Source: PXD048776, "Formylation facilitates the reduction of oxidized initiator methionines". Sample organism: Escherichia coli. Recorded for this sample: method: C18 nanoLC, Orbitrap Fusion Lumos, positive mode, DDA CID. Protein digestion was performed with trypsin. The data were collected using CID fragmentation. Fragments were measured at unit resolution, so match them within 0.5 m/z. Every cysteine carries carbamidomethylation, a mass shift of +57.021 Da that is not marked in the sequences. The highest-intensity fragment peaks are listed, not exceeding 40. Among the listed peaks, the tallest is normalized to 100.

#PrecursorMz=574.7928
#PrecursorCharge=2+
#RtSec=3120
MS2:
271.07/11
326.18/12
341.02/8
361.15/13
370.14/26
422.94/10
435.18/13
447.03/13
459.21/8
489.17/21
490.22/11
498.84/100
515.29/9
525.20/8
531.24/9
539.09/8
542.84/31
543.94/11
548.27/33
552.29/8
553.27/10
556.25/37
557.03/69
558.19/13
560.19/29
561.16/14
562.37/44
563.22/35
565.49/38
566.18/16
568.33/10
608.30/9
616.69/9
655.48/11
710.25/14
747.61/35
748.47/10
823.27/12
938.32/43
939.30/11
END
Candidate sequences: {"PLDLM(ox)QPYR": "confident, 99%"}
Mods: oxidation on M5
Formula: C51H81N13O15S
Calculated monoisotopic mass: 1147.5696 Da
Precursor error: +1.3 ppm
Explained intensity: 21%
Bonds covered: 5 of 8
Protein: UPF0246 protein YaaA (yaaA, Q8XA76)
Location: 120-128
Organism: Escherichia coli
Residues whose order the peaks leave open: P1-L2, P7-R9
Assigned peaks: 326.18 is b3, 435.18 is y3, 563.22 is y4, 565.49 is parent-H2O²⁺, 710.25 is y5, 823.27 is y6, 938.32 is y7, 939.30 is y7 M+1